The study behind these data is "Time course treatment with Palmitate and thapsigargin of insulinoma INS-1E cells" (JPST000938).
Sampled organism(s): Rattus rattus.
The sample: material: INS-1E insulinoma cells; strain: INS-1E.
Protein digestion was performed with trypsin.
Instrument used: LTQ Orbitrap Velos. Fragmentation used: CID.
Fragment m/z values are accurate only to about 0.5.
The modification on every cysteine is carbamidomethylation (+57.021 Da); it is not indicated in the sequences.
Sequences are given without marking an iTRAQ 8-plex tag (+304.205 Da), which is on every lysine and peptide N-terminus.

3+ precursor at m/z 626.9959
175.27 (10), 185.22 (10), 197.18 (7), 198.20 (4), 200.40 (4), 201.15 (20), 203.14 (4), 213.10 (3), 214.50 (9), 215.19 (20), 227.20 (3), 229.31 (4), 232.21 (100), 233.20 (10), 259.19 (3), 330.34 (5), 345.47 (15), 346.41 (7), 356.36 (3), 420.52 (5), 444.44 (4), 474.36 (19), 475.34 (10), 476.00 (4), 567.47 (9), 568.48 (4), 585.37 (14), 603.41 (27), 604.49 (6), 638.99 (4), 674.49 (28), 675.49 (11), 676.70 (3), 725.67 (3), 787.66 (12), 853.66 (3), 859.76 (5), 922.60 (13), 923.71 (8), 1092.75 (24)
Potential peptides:
1. DFPEEVAIAEELGR: 99%
Modified residues: only the fixed ones; Explained intensity: 72%; Order not shown by the fragments: P3-E5, V6-A7
Labelled peaks: y1 (175.27), y2-NH3 (215.19), y2 (232.21), y3 (345.47), b1 (420.52), y4 (474.36), b2 (567.47), b2 iso1 (568.48), y5-H2O (585.37), y5 (603.41), y5 iso1 (604.49), b9++ (638.99), y6 (674.49), y6 iso1 (675.49), y7 (787.66), b5 (922.60), b5 iso1 (923.71), b7 (1092.75)